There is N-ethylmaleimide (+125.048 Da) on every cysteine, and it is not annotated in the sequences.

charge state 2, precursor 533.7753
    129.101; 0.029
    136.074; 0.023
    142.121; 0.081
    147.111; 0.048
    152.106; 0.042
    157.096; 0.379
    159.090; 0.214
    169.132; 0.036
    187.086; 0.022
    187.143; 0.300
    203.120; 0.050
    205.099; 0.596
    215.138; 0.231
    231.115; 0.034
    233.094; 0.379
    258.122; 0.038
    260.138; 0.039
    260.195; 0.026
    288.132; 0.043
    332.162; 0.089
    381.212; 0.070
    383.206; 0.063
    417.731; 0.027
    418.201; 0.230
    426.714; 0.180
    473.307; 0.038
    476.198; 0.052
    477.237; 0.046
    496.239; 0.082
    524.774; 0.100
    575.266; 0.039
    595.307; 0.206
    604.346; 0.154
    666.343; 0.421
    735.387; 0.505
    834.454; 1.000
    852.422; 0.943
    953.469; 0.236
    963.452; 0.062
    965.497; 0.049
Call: TMVMMNVLK, confident, 99%
PTMs: none; Molecular formula: C45H83N11O12S3; Theoretical neutral mass: 1065.5385 Da; Cleavages seen: 7 of 8; Neutral mass: 1065.536 Da
Peak labels:
  834.454 y(7)
  205.099 a(2)
  735.387 y(6)
  233.094 b(2)
  604.346 y(5)
  524.774 precursor-18^2
  332.162 b(3)
  476.198 int(VMMN)
  203.120 int(MV-28)
  965.497 y(8)
  147.111 y(1)
  473.307 y(4)
  231.115 int(MV)
  129.101 y(1)-18
  417.731 y(7)^2
  260.195 y(2)

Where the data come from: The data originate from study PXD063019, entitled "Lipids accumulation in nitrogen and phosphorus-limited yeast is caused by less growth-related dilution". The study covers Yarrowia lipolytica and Rhodotorula toruloides. Experimental condition: strain: IFO0880; material: cells; method: label-free data-dependent acquisition, Orbitrap Fusion Lumos. Enzyme used for proteolysis: trypsin. Fragmentation mode: HCD.